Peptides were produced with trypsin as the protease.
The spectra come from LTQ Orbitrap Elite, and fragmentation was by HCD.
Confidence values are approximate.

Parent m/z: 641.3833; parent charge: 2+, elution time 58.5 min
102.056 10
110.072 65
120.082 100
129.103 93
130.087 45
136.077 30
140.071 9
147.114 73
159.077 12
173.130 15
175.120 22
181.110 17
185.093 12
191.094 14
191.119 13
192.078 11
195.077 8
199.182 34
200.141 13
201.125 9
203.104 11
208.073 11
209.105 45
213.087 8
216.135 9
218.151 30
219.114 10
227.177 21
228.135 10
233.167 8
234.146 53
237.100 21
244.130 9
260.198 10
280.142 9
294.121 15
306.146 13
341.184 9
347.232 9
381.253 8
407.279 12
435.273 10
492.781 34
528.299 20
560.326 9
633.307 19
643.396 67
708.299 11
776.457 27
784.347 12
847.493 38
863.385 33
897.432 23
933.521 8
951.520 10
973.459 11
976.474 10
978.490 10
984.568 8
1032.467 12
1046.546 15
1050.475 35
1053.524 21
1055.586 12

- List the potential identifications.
  LIAHAGSLTSLAK (high)

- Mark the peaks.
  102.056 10 ?
110.072 65 Imm-H
120.082 100 ?
129.103 93 y1-H2O
130.087 45 y1-NH3
136.077 30 ?
140.071 9 ?
147.114 73 y1
159.077 12 ?
173.130 15 ?
175.120 22 ?
181.110 17 ?
185.093 12 ?
191.094 14 ?
191.119 13 ?
192.078 11 ?
195.077 8 ?
199.182 34 a2
200.141 13 y2-H2O
201.125 9 y2-NH3
203.104 11 ?
208.073 11 ?
209.105 45 ?
213.087 8 ?
216.135 9 ?
218.151 30 y2
219.114 10 ?
227.177 21 b2
228.135 10 ?
233.167 8 ?
234.146 53 ?
237.100 21 ?
244.130 9 ?
260.198 10 ?
280.142 9 int. AHA
294.121 15 ?
306.146 13 ?
341.184 9 ?
347.232 9 ?
381.253 8 ?
407.279 12 a4
435.273 10 b4
492.781 34 y10(2+)
528.299 20 y11(2+)
560.326 9 ?
633.307 19 ?
643.396 67 ?
708.299 11 ?
776.457 27 y8
784.347 12 ?
847.493 38 y9
863.385 33 ?
897.432 23 ?
933.521 8 b10-H2O
951.520 10 ?
973.459 11 ?
976.474 10 ?
978.490 10 ?
984.568 8 ?
1032.467 12 ?
1046.546 15 ?
1050.475 35 ?
1053.524 21 ?
1055.586 12 y11

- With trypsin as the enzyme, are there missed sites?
  It has none.

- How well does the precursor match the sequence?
  The calculated m/z comes out at 641.3799, for an error of +5.3 ppm.

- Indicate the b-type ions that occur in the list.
  b2 and b4.

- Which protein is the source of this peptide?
  Nucleolar protein 58 (NOP58, Q59S06), residues 299 to 311.